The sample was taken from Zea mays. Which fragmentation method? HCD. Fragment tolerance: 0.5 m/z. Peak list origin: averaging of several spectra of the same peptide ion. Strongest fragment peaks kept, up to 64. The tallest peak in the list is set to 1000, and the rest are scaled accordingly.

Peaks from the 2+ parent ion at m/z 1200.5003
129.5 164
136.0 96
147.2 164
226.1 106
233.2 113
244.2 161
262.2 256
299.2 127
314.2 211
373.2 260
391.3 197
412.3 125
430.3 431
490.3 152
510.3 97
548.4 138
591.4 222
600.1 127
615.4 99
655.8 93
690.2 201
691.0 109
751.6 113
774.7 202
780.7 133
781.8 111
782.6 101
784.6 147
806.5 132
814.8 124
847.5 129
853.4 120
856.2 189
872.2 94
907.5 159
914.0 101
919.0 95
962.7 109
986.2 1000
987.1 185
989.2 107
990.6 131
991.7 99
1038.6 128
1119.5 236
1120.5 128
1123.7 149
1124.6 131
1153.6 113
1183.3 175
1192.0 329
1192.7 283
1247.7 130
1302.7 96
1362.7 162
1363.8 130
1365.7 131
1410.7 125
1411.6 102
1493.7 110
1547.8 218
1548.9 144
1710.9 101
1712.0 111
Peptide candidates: {"GEQDPYYHEQDMTSQTVEDK": "99%"}
Chemical formula: C100H146N26O41S
Calculated monoisotopic mass: 2398.9859 Da
Explained intensity: 60%
Bond coverage: 14 of 19
Residues the ladder does not order: G1-D4, P5-Y6, S14-Q15
Peak annotations: y(16)++ 986.2 | b(4) 430.3 | prec-H2O++ 1192.0 | y(3)-H2O 373.2 | y(2) 262.2 | b(9) 1119.5 | y(5) 591.4 | y(13) 1547.8 | b(6) 690.2 | y(3) 391.3 | y(1) 147.2 | b(11) 1362.7 | y(2)-H2O 244.2 | y(8) 907.5 | y(4) 490.3 | y(13) iso1 1548.9 | y(7) 806.5 | b(8) 990.6 | b(10) 1247.7 | b(11) iso1 1363.8 | b(9) iso1 1120.5 | y(9) 1038.6 | y(12) 1410.7 | b(7) 853.4 | y(10) 1153.6 | y(14) iso1 1712.0 | b(12) 1493.7 | b(6) iso1 691.0 | y(12) iso1 1411.6 | y(14) 1710.9 | b(8) iso1 991.7 | b(5)-NH3 510.3 | immonium Y 136.0